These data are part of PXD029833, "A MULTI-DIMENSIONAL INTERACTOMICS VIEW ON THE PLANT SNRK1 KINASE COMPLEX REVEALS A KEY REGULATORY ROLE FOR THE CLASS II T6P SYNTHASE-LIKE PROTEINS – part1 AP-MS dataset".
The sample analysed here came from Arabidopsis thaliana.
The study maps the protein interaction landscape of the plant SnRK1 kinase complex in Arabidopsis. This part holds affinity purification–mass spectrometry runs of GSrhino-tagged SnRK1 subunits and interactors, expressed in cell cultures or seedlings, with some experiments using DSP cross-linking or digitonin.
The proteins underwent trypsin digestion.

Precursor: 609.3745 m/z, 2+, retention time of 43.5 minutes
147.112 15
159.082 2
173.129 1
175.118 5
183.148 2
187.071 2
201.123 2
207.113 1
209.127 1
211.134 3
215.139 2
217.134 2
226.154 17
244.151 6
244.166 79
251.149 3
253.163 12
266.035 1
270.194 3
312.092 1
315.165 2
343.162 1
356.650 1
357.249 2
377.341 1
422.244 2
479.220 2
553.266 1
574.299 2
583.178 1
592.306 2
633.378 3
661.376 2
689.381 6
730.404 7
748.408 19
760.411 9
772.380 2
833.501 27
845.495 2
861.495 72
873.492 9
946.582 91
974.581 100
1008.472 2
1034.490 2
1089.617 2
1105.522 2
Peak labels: y1 +K 147.112, y2 +P 244.166, y3 +I 357.249, b2 +LR 270.194, b5 +PFF 661.376, b6 +S 748.408, b7 +L 861.495, b8 +I 974.581, y2-H2O 226.154, y7-H2O 833.501, b2-NH3 253.163, b6-H2O 730.404, b7-H2O++ 422.244, a8 946.582, int SL-CO 173.129, int SL 201.123
Ranking:
* LRPFFSLIPK (prob. 99%)
Modifications: none | Elemental formula: C61H96N14O12 | Calculated mass: 1216.7332 Da | Bonds covered: 6 of 9 | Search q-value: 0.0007 | Neutral mass: 1216.734 Da | Order not shown by the fragments: L1-R2, P3-F5